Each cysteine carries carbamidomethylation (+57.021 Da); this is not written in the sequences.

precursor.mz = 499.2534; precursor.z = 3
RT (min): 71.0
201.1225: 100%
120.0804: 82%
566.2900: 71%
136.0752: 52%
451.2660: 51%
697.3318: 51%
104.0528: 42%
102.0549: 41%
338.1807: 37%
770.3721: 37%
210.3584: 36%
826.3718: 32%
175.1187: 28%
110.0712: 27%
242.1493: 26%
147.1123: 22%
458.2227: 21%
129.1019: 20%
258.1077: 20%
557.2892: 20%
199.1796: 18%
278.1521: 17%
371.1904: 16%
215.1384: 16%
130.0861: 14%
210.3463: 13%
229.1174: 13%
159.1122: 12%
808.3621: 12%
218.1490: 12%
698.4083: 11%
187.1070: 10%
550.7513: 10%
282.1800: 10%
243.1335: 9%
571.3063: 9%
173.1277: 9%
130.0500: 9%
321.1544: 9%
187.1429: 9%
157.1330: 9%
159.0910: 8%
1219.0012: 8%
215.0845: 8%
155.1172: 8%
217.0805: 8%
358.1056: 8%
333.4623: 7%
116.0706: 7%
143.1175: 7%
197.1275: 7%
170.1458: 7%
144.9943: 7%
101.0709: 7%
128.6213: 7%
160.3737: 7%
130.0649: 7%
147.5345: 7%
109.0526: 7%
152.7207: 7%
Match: VSIQEIEMDIYR
P(correct): 99%
Modifications: none
Chemical formula: C65H106N16O22S
Calculated mass: 1494.7388 Da
Share of listed intensity explained: 43%
Cleavages seen: 8 of 11
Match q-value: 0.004
Protein match: Uncharacterized protein LOC116294664 isoform X1 (LOC116294664, A0A6P8HZX9)
Observed mass: 1494.738 Da
Fragment matches: 175.1187 -> y1 +R, 338.1807 -> y2 +Y, 451.2660 -> y3 +I, 566.2900 -> y4 +D, 697.3318 -> y5 +M, 826.3718 -> y6 +E, 187.1070 -> b2 +VS, 557.2892 -> b5 +IQE, 321.1544 -> y2-NH3, 808.3621 -> y6-H2O, 282.1800 -> b3-H2O, 159.1122 -> a2, 371.1904 -> internal-IQE, 458.2227 -> internal-SIQE, 101.0709 -> imm(Q), 102.0549 -> imm(E), 104.0528 -> imm(M), 136.0752 -> imm(Y)

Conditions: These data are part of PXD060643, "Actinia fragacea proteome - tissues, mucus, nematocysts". Sample organism: Actinia fragacea. SDT lysis with sonication (tissues homogenised), FASP with trypsin digestion, C18 desalting; nano-LC-MS/MS on PepMap C18 column, Q Exactive HF, positive mode, data-dependent top-15 acquisition. The sample: material: nematocysts; extract: SDT buffer protein extract, trypsin digest. The proteins were cleaved with trypsin. The instrument was Q Exactive HF.